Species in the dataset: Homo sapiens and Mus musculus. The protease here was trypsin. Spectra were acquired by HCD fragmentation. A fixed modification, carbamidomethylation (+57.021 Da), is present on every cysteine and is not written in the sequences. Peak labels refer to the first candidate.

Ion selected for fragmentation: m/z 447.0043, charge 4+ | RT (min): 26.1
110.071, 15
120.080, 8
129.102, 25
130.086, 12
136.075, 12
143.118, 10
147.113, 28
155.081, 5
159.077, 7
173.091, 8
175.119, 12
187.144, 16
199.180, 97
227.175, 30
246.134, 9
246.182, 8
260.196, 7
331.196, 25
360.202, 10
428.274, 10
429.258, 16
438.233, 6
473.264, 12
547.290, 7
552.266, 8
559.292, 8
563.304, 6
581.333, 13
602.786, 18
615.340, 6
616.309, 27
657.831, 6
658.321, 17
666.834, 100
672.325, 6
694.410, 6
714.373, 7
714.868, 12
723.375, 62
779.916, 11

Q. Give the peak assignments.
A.
y1-H2O 129.102
y1-NH3 130.086
y1 147.113
a2 199.180
b2 227.175
y7 2+ 473.264
y9 2+ 559.292
y10 2+ 616.309
y11-H2O 2+ 657.831
y11-NH3 2+ 658.321
y11 2+ 666.834
y12-H2O 2+ 714.373
y12-NH3 2+ 714.868
y12 2+ 723.375
y13 2+ 779.916

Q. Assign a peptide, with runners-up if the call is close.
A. LLLLTNGDRQTQREK
Confidence: 99%

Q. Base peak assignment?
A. The signal at m/z 666.834 corresponds to y11 2+, namely the last 11 residues (TNGDRQTQREK), charge 2+.

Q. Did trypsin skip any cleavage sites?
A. Yes, 2: after R9 and R13.